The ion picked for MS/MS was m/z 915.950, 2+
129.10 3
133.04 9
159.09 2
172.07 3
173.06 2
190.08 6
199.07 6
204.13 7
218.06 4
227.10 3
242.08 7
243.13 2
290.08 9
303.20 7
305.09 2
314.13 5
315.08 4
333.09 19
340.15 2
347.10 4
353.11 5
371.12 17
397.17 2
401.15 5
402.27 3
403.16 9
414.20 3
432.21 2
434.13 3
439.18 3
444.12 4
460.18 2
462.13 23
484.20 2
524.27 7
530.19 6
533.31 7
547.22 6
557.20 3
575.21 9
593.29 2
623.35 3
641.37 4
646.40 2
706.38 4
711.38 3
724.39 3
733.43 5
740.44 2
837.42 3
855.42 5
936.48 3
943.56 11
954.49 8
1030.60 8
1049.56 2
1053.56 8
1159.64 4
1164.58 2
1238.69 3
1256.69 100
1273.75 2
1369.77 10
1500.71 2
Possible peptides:
1. DGC(cam)ELPESPISIMVVGK: 99%
Mods: carbamidomethylation on C3 | Monoisotopic mass: 1829.8903 Da | Intensity explained: 71% | Organism: Nematostella vectensis | Observed mass: 1829.885 Da
Ions assigned: 129.10 [y1-H2O] | 133.04 [Imm-C(cam)] | 173.06 [b2] | 204.13 [y2] | 218.06 [internal GC(cam)] | 227.10 [internal PE] | 243.13 [internal EL] | 290.08 [internal C(cam)E] | 303.20 [y3] | 305.09 [a3] | 314.13 [internal PES] | 315.08 [b3-H2O] | 333.09 [b3] | 347.10 [internal GC(cam)E] | 402.27 [y4] | 403.16 [internal C(cam)EL] | 434.13 [a4] | 444.12 [b4-H2O] | 460.18 [internal GC(cam)EL] | 462.13 [b4] | 524.27 [internal PESPI] | 533.31 [y5] | 547.22 [a5] | 557.20 [b5-H2O] | 575.21 [b5] | 641.37 [internal PISIMV] | 646.40 [y6] | 733.43 [y7] | 943.56 [y9] | 1030.60 [y10] | 1159.64 [y11] | 1238.69 [y12-H2O] | 1256.69 [y12] | 1369.77 [y13]

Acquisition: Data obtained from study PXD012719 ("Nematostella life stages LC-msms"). The biological source of the sample is Nematostella vectensis. The proteins had been digested by trypsin. The instrument was Q Exactive. The software merged each recognised isotope cluster into one peak at charge 1.